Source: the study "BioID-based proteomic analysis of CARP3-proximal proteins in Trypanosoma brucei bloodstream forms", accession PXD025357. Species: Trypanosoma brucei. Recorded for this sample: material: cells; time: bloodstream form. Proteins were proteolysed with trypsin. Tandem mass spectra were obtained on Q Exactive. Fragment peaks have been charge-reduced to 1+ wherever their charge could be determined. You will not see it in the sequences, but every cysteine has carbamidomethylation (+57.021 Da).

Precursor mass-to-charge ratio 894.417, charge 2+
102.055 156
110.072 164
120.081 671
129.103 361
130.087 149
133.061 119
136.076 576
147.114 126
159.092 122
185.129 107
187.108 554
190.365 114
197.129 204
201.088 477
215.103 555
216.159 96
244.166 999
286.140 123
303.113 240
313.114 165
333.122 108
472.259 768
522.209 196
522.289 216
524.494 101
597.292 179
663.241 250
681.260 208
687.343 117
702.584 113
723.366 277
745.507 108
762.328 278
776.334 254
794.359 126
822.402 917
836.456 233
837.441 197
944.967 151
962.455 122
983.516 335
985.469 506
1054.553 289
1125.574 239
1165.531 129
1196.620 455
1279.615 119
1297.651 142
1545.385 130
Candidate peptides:
- EGGSCTAAAFLSNFVEK (prob. 99%)
PTMs: only the fixed ones; Calculated monoisotopic mass: 1786.8196 Da; Bond coverage: 8 of 16; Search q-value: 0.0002; Organism: Trypanosoma brucei; Observed mass: 1786.819 Da
Marked peaks: {"102.055": "a1", "120.081": "immonium F", "129.103": "y1-H2O", "130.087": "y1-NH3", "147.114": "y1", "313.114": "b4-H2O", "333.122": "internal-CTA", "522.289": "y4", "663.241": "b7", "723.366": "y6", "836.456": "y7", "983.516": "y8", "1054.553": "y9", "1125.574": "y10", "1196.620": "y11"}